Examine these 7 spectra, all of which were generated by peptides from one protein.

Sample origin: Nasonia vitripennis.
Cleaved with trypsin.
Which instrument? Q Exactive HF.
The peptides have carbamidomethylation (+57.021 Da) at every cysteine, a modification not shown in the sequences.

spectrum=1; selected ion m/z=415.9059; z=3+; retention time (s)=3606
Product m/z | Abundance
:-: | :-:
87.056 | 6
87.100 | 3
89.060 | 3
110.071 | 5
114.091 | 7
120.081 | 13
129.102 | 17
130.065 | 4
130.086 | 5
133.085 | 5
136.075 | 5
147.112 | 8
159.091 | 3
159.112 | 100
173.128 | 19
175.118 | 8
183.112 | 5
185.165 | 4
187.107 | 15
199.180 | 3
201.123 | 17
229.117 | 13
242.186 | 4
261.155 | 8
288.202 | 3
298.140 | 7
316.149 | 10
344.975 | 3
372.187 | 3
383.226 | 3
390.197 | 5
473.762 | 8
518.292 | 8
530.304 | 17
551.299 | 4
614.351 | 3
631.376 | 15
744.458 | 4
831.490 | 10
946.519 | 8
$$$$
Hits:
* SVLDSILKENK (confident, 99%)
Fragment assignments: y1 at 147.112, y2 at 261.155, y3 at 390.197, y4 at 518.292, y5 at 631.376, y6 at 744.458, y7 at 831.490, y8 at 946.519, y8++ at 473.762, y9++ at 530.304, b2 at 187.107, y1-H2O at 129.102, y1-NH3 at 130.086, y3-H2O at 372.187, y5-NH3 at 614.351, a2 at 159.112, int. SI-CO at 173.128, int. SI-H2O at 183.112, int. SI at 201.123, int. LD at 229.117, int. LK at 242.186, int. LDS-H2O at 298.140, int. LDS at 316.149, imm N at 87.056

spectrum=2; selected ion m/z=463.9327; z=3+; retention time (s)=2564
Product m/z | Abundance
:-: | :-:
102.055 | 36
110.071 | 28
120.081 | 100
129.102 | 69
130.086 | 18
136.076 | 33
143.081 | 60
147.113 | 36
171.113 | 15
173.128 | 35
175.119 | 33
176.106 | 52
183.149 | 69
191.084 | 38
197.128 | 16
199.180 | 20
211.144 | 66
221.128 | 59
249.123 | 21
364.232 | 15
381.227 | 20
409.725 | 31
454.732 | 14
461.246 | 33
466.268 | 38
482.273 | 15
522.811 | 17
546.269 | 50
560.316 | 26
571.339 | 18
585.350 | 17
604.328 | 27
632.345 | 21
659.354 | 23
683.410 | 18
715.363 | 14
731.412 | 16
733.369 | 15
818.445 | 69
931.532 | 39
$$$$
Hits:
* FTPLISVNNTKR (confident, 99%)
Fragment assignments: y1 at 175.119, y5 at 632.345, y6 at 731.412, y7 at 818.445, y7++ at 409.725, y8 at 931.532, y8++ at 466.268, y9++ at 522.811, y10++ at 571.339, y10+++ at 381.227, b2 at 249.123, a2 at 221.128, imm F at 120.081

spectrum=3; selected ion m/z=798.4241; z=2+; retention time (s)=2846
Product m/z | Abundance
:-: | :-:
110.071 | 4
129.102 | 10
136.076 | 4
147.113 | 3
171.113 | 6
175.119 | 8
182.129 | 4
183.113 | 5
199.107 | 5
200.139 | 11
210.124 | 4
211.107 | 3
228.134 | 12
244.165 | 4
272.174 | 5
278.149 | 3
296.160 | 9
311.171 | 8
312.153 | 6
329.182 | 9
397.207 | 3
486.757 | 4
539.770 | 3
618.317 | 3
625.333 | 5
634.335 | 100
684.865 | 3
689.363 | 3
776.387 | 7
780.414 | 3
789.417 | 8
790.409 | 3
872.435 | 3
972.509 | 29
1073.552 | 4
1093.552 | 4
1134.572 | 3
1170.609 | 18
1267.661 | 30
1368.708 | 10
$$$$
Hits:
* QVTPPTPVSATINDR (confident, 99%)
Fragment assignments: y1 at 175.119, y5 at 618.317, y6 at 689.363, y7 at 776.387, y9 at 972.509, y9++ at 486.757, y10 at 1073.552, y11 at 1170.609, y12 at 1267.661, y12++ at 634.335, y13 at 1368.708, b2 at 228.134, b3 at 329.182, y12-H2O++ at 625.333, b2-H2O at 210.124, b2-NH3 at 211.107, b3-H2O at 311.171, b3-NH3 at 312.153, a2 at 200.139, prec-H2O++ at 789.417, int. TP-CO at 171.113, int. TP at 199.107, int. TPP-H2O at 278.149, int. TPP at 296.160, int. TPPT at 397.207

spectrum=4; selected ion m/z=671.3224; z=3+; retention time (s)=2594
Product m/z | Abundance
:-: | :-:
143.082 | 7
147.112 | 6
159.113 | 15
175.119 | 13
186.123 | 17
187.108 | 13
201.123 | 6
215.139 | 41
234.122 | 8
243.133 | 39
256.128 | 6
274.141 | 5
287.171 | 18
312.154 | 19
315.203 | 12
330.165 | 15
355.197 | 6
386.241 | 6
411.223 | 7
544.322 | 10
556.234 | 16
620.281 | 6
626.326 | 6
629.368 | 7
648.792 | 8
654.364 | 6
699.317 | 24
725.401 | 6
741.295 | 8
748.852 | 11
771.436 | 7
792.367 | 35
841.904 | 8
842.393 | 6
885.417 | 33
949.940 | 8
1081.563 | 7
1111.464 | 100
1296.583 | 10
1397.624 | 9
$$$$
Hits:
* IESVSVTGKPCICNYER (confident, 99%)
Fragment assignments: y1 at 175.119, y5 at 741.295, y8 at 1111.464, y8++ at 556.234, y9++ at 620.281, y10 at 1296.583, y10++ at 648.792, y11 at 1397.624, y11++ at 699.317, y12++ at 748.852, y13++ at 792.367, y14++ at 841.904, y15++ at 885.417, y16++ at 949.940, b2 at 243.133, b3 at 330.165, b3-H2O at 312.154, b4-H2O at 411.223, a2 at 215.139, int. SV-CO at 159.113, int. GK at 186.123, int. SV at 187.108, int. VT at 201.123, int. SVS-H2O at 256.128, int. SVS at 274.141, int. TGK at 287.171, int. VTGK at 386.241

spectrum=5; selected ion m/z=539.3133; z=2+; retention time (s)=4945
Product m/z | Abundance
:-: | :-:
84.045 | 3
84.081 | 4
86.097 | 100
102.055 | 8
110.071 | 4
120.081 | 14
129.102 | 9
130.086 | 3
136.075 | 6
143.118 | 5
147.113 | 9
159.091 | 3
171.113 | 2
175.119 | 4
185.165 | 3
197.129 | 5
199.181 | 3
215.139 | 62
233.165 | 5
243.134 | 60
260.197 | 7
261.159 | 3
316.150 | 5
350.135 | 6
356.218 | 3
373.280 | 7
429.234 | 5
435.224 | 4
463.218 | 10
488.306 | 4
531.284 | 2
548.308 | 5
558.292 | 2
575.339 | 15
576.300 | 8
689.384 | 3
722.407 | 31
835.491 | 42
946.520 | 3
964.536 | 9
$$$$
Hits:
* LEIFSDLLK (confident, 99%)
Fragment assignments: y1 at 147.113, y2 at 260.197, y3 at 373.280, y4 at 488.306, y5 at 575.339, y6 at 722.407, y7 at 835.491, y8 at 964.536, b2 at 243.134, b3 at 356.218, y1-H2O at 129.102, y1-NH3 at 130.086, y8-H2O at 946.520, a2 at 215.139, int. IF-CO at 233.165, int. IF at 261.159, int. SDL at 316.150, int. FSD at 350.135, int. SDLL at 429.234, int. IFSD at 463.218, imm E-H2O at 84.045, imm K-NH3 at 84.081, imm L/I at 86.097, imm E at 102.055, imm F at 120.081

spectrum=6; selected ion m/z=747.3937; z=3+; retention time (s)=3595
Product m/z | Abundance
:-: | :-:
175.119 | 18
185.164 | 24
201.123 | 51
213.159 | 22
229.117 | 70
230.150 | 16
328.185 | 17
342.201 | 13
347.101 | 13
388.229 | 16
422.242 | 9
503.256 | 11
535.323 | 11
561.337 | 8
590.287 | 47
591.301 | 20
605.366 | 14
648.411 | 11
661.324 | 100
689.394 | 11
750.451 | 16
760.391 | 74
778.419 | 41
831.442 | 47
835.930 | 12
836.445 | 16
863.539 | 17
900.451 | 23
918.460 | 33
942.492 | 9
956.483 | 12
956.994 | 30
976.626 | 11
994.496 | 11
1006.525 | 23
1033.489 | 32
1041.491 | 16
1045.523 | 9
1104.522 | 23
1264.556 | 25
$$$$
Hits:
* VTKPPNILICADSAVASDNVR (confident, 99%)
Fragment assignments: y1 at 175.119, y3 at 388.229, y4 at 503.256, y5 at 590.287, y6 at 661.324, y7 at 760.391, y9 at 918.460, y10 at 1033.489, y11 at 1104.522, y12 at 1264.556, y18++ at 956.483, b2 at 201.123, b7 at 750.451, b8 at 863.539, b9 at 976.626, y9-H2O at 900.451, int. TK at 230.150, int. CAD at 347.101, int. PPNI at 422.242, int. PPNIL at 535.323

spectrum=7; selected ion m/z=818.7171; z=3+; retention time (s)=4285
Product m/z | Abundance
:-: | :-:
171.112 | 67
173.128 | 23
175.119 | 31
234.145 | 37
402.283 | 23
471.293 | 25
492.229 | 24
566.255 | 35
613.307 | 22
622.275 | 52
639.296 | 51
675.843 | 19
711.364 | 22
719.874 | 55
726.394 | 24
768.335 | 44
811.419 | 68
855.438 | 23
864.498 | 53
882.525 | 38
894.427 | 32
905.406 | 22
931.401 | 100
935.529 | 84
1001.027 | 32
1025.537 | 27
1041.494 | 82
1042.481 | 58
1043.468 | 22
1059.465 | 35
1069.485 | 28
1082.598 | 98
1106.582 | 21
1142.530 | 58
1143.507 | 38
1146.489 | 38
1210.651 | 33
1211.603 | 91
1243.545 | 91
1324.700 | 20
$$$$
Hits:
* AVFSQIHLEADPSQYEFEESK (confident, 99%)
Fragment assignments: y2 at 234.145, y4 at 492.229, y5 at 639.296, y6 at 768.335, y7 at 931.401, y8 at 1059.465, y9 at 1146.489, y10 at 1243.545, y10++ at 622.275, y19++ at 1142.530, b2 at 171.112, b9 at 1025.537, b11 at 1211.603

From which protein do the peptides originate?
BPL/LPL catalytic domain-containing protein (A0A7M7G5Q3).

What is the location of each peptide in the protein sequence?
IESVSVTGKPCICNYER (209-225), FTPLISVNNTKR (367-378), VTKPPNILICADSAVASDNVR (412-432), SVLDSILKENK (433-443), QVTPPTPVSATINDR (553-567), AVFSQIHLEADPSQYEFEESK (602-622), LEIFSDLLK (634-642).

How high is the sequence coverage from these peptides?
A total of 106 of 995 residues (11%).